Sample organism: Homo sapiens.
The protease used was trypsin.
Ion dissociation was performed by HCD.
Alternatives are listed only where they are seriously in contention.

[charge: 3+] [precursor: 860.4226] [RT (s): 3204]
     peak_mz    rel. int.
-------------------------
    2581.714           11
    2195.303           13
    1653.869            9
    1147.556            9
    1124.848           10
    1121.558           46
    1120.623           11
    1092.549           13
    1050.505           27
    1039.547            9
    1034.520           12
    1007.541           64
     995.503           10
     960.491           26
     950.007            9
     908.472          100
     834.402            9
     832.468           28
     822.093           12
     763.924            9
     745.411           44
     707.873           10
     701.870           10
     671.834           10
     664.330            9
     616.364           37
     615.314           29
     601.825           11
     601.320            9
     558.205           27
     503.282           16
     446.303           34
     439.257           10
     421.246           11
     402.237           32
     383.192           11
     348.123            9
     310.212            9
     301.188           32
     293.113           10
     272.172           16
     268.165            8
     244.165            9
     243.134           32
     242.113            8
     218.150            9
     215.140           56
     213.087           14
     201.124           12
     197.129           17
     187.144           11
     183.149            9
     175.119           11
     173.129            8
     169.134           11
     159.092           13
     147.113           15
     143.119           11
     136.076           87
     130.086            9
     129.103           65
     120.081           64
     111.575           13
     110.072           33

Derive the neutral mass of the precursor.
It is 2578.246 Da, since (m/z − 1.00728) × 3 gives that value.

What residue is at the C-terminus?
Lysine, K.

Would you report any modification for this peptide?
Nope.

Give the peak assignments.
147.113 → y1 +K
244.165 → y2 +P
301.188 → y3 +G
402.237 → y4 +T
503.282 → y5 +T
616.364 → y6 +I
745.411 → y7 +E
908.472 → y8 +Y
1007.541 → y9 +V
1120.623 → y10 +L
243.134 → b2 +EL
129.103 → y1-H2O
130.086 → y1-NH3
439.257 → b4-H2O
215.140 → a2
213.087 → int DP
293.113 → int YE
348.123 → int TMD
558.205 → int PDTED
136.076 → immonium Y

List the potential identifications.
ELLTMDPDTEDAQLVYEITTGPK
Estimated confidence: 0.99

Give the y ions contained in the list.
y1, y2, y3, y4, y5, y6, y7, y8, y9 and y10.